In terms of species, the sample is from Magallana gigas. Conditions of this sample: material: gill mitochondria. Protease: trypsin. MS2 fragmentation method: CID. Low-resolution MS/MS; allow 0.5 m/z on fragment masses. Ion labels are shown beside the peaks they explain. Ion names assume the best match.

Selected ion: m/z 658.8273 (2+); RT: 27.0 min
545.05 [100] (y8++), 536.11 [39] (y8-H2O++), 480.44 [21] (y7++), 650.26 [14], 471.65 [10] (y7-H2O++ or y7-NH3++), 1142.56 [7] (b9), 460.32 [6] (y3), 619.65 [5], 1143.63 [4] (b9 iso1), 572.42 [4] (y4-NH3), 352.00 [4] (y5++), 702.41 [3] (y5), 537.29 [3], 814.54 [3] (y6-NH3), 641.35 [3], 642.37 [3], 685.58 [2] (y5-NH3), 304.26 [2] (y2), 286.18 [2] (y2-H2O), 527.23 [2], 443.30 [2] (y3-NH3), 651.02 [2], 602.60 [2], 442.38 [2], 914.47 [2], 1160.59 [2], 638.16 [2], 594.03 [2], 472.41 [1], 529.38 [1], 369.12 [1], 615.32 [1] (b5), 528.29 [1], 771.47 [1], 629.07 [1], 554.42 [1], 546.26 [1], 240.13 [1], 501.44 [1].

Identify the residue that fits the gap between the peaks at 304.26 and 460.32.
Difference 156.06, in line with arginine (R) (residue mass 156.10).

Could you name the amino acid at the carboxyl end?
R, that is, arginine.

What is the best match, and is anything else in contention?
LDEQEIERER [very high, 99%]

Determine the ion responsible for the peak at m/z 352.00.
m/z 352.00: y5++, the last 5 residues (IERER), charge 2+.

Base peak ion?
The m/z 545.05 peak is y8++, meaning the last 8 residues (EQEIERER), charge 2+.

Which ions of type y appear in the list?
y2, y3, y5, y7 and y8.